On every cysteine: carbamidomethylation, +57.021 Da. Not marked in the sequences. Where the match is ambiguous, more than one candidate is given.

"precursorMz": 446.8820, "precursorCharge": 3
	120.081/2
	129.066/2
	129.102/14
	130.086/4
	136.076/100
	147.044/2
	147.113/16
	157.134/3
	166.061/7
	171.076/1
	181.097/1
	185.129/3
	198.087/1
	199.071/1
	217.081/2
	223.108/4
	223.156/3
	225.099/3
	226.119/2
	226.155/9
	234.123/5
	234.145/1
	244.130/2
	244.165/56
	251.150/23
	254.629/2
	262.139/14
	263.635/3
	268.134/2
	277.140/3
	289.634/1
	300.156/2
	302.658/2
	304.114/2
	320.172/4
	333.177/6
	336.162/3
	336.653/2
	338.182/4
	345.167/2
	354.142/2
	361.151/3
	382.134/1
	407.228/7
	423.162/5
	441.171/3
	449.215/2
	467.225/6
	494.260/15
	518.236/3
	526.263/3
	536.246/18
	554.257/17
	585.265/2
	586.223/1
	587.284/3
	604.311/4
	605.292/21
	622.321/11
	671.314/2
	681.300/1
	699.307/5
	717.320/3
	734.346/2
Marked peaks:
mz,ion
147.113,y1
244.165,y2
407.228,y3
494.260,y4
622.321,y5
251.150,b2
338.182,b3
467.225,b4
554.257,b5
717.320,b6
129.102,y1-H2O
130.086,y1-NH3
226.155,y2-H2O
604.311,y5-H2O
605.292,y5-NH3
302.658,y5-H2O++
320.172,b3-H2O
449.215,b4-H2O
536.246,b5-H2O
699.307,b6-H2O
223.156,a2
526.263,a5
199.071,int SE-H2O
217.081,int SE
225.099,int HS
304.114,int SES
354.142,int HSE
441.171,int HSES
136.076,imm Y
Putative peptide: IHSESYQSYPK (very strong, 99%)
Mods: none
Formula: C60H87N15O20
Monoisotopic mass: 1337.6252 Da
Intensity explained: 79%
Cleavages seen: 9 of 10
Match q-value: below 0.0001
Taxon: Trichoplusia ni
Neutral mass: 1337.624 Da

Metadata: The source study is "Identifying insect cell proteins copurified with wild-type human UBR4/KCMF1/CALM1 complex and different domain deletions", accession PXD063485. Sample species: Trichoplusia ni. Recorded for this sample: strain: High Five cells; material: purified recombinant human UBR4/KCMF1/CALM1 complex with copurified insect proteins; extract: HisTrap affinity and size-exclusion purification. Protease for the digest: trypsin. The mass spectrometer used was Orbitrap Exploris 480, with HCD as the fragmentation method.